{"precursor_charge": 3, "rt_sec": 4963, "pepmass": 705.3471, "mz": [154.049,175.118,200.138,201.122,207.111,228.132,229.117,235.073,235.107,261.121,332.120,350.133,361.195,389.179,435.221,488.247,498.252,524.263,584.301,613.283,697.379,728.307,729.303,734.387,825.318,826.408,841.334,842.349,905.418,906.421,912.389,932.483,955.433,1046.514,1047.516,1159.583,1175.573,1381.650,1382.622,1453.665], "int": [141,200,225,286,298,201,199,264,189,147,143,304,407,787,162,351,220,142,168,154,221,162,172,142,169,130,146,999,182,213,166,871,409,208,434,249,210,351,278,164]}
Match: FSDIAKAPTDLLNDDYTSK 0.99
Modified residues: none | Bond coverage: 10 of 18 | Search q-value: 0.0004 | Observed mass: 2113.019 Da | Residues whose order the peaks leave open: F1-S2, A5-A7, P8-D10, Y16-K19
Annotated peaks:
842.349,y7
955.433,y8
1381.650,y12
350.133,b3
207.111,a2
498.252,y4
1046.514,b10
235.107,b2
825.318,y7-NH3
728.307,y6
613.283,y5
332.120,b3-H2O
826.408,y15++

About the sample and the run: The peptides result from digestion with trypsin. Spectra were recorded on Q Exactive using HCD fragmentation.